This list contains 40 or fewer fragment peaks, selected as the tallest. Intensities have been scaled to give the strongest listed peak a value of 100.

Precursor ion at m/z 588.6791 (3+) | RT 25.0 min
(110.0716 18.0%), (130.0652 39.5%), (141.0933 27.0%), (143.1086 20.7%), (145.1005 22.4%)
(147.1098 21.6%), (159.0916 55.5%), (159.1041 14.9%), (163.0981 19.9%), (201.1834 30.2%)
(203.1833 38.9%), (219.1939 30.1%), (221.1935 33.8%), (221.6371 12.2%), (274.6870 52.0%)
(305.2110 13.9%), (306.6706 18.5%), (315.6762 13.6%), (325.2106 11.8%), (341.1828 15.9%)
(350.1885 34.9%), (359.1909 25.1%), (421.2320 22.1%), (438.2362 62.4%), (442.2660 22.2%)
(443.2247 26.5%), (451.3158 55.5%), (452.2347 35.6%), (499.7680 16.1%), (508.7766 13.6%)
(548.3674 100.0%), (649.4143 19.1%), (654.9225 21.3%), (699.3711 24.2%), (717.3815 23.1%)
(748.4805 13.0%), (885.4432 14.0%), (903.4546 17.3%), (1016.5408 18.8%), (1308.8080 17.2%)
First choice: [iTRAQ8plex]-HTSSWLVTPK[iTRAQ8plex] (prob. 99%)
Mods: an iTRAQ 8-plex tag on the N-terminus and an iTRAQ 8-plex tag on K10
Calculated monoisotopic mass: 1763.0191 Da
Explained intensity: 60%
Backbone bonds with an ion: 8 of 9
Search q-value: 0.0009
Measured neutral mass: 1763.015 Da
Order taken from the database: T2-S3
Annotated peaks:
y1: 451.3158
y2: 548.3674
y2²⁺: 274.6870
y3: 649.4143
y3²⁺: 325.2106
y4: 748.4805
b1: 442.2660
b1²⁺: 221.6371
b3²⁺: 315.6762
b4: 717.3815
b4²⁺: 359.1909
b5: 903.4546
b5²⁺: 452.2347
b6: 1016.5408
b6²⁺: 508.7766
b3-H2O²⁺: 306.6706
b4-H2O: 699.3711
b4-H2O²⁺: 350.1885
b5-H2O: 885.4432
b5-H2O²⁺: 443.2247
b6-H2O²⁺: 499.7680
imm(H): 110.0716
imm(W): 159.0916
tag ion: 305.2110

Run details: Recorded for this sample: organism: Mus musculus; strain: C57BL/6; material: circulating small extracellular vesicles from blood; extract: ultracentrifugation-purified small extracellular vesicles, tryptic peptides; diet: control diet and high fat diet samples mixed (iTRAQ). Digestion was done with trypsin. The spectra were recorded on Q Exactive.